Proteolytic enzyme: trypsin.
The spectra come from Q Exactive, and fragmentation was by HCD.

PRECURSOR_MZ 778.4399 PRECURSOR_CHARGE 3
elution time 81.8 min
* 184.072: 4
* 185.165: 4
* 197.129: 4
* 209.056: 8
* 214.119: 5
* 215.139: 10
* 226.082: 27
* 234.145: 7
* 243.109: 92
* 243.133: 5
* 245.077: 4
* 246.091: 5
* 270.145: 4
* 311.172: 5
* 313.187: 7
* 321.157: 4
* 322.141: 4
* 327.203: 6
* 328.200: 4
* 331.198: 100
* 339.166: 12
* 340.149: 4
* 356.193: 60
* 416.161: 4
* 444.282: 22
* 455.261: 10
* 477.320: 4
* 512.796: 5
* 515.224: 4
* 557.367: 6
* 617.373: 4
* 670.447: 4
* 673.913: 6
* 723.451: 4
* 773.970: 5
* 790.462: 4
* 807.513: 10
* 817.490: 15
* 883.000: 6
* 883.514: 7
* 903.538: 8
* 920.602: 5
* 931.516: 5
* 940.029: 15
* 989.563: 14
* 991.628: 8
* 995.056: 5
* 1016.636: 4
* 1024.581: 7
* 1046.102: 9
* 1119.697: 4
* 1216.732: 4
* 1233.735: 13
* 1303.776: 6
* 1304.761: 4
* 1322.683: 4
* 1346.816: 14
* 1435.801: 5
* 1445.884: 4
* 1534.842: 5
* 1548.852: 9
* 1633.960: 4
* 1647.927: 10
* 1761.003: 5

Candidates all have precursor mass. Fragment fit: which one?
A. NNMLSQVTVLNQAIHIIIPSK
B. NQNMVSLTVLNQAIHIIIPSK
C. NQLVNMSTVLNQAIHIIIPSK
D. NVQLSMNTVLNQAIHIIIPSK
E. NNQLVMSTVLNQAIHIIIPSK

Select C (NQLVNMSTVLNQAIHIIIPSK). The counts of b and y ions that match are 16 for A, 18 for B, 25 for C, 19 for D and 19 for E.

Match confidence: secure, 99%
Labelled peaks: int VN at 214.12, b2-17 at 226.08, y2 at 234.15, b2 at 243.11, int NM at 246.09, y3-18 at 313.19, int LVN at 327.20, a3 at 328.20, y3 at 331.20, b3-17 at 339.17, b3 at 356.19, y4 at 444.28, b4 at 455.26, int IHII at 477.32, y5 at 557.37, y11(2+) at 617.37, y6 at 670.45, y12(2+) at 673.91, y13(2+) at 723.45, y14(2+) at 773.97, y7 at 807.51, y15(2+) at 817.49, y16(2+) at 883.00, y8 at 920.60, y17-17(2+) at 931.52, y17(2+) at 940.03, y18(2+) at 989.56, y9 at 991.63, y19(2+) at 1046.10, y10 at 1119.70, y11 at 1233.74, y12 at 1346.82, y13 at 1445.88, y15 at 1633.96